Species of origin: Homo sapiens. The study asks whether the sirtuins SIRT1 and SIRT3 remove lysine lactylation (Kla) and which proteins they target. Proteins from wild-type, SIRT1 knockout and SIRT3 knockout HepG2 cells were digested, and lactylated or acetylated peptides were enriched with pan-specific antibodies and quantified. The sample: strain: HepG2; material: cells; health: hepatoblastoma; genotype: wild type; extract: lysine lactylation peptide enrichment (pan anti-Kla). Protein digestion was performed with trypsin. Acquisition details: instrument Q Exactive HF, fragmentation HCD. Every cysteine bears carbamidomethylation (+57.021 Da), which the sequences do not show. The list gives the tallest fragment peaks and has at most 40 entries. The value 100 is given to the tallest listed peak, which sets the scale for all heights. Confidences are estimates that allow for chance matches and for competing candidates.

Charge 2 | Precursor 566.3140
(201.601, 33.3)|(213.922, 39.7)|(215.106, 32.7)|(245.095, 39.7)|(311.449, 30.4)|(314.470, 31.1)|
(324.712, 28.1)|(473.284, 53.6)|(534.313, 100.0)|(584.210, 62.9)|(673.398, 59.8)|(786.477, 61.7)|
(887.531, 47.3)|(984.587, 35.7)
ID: M[Oxidation]PTLK[Lactyl]ANIR (very likely, 90%)
Mods: oxidation on M1 and lactylation on K5; Formula: C48H86N14O15S; Theoretical neutral mass: 1130.6118 Da; Bonds covered: 5 of 8; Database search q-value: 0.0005; From protein: U4/U6 small nuclear ribonucleoprotein Prp3 (PRPF3, O43395); Location: 278-286; Observed mass: 1130.613 Da; Stretches of unproven order: A6-R9
What each peak is:
* 473.284 = y4
* 673.398 = y5
* 786.477 = y6
* 887.531 = y7
* 984.587 = y8
* 245.095 = b2
* 534.313 = precursor-CH4SO^2